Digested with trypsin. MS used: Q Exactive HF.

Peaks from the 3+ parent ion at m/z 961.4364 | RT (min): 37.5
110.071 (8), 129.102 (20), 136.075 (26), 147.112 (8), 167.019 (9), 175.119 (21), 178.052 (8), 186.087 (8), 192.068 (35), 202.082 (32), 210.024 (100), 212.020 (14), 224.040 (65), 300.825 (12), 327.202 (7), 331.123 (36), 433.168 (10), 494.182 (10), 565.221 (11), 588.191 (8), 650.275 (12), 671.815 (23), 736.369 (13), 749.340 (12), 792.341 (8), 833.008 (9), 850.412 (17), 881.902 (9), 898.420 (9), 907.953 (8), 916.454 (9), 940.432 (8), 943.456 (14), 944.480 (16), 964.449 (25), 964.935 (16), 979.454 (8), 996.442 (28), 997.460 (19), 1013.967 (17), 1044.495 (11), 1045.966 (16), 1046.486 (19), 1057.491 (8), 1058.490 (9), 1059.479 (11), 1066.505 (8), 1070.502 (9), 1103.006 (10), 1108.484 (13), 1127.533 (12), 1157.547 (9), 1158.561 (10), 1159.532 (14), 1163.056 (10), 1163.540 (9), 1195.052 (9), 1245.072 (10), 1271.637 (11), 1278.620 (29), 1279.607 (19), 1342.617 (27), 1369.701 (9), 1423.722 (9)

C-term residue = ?
R = arginine.

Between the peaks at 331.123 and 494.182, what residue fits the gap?
The two peaks differ by 163.059; this matches tyrosine (Y), residue mass 163.063.

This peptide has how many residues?
Peptide length = 25 residues.

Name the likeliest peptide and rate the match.
  SNEYANLVGGDKYEPHEENPM[+15.9949]LGFR: 99%

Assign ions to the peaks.
110.071	imm H
136.075	imm Y
175.119	y1
202.082	b2
327.202	int(NLV)
331.123	b3
494.182	b4
565.221	b5
671.815	y11++
736.369	y6
792.341	b7
850.412	y7
881.902	y14++
979.454	y8
996.442	y17++
1013.967	y18-CH4SO++
1044.495	y9-CH4SO
1045.966	y18++
1108.484	y9
1127.533	y20-CH4SO++
1159.532	y20++
1163.056	y21-CH4SO++
1195.052	y21++
1342.617	y11

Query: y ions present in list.
y1, y6, y7, y8, y9, y11, y14, y17, y18, y20 and y21.

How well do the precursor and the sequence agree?
Computed m/z 961.4399, giving -3.6 ppm error.

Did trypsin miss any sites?
1 found, after K12.

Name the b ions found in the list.
b2, b3, b4, b5 and b7.